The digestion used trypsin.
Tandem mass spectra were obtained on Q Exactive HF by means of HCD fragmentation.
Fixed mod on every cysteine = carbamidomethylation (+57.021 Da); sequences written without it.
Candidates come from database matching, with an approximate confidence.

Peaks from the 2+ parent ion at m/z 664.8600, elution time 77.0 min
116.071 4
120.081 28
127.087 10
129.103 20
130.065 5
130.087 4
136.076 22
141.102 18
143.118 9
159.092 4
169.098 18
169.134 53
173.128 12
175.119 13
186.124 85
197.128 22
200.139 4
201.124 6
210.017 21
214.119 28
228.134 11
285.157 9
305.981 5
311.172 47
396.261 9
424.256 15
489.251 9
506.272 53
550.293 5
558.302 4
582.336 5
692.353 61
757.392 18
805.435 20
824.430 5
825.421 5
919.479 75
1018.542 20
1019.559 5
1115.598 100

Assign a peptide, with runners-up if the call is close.
NVPVNIWPYAR
How sure: 0.99
Competing matches: none close

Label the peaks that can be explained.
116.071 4 ?
120.081 28 ?
127.087 10 ?
129.103 20 ?
130.065 5 ?
130.087 4 ?
136.076 22 immonium Y
141.102 18 ?
143.118 9 ?
159.092 4 immonium W
169.098 18 ?
169.134 53 internal VP-CO
173.128 12 ?
175.119 13 y1+
186.124 85 a2+
197.128 22 internal VP
200.139 4 internal NI-CO
201.124 6 ?
210.017 21 ?
214.119 28 b2+
228.134 11 internal NI
285.157 9 ?
305.981 5 ?
311.172 47 b3+
396.261 9 ?
424.256 15 internal PVNI
489.251 9 y4-NH3+
506.272 53 y4+
550.293 5 ?
558.302 4 y9++
582.336 5 ?
692.353 61 y5+
757.392 18 ?
805.435 20 y6+
824.430 5 ?
825.421 5 ?
919.479 75 y7+
1018.542 20 y8+
1019.559 5 ?
1115.598 100 y9+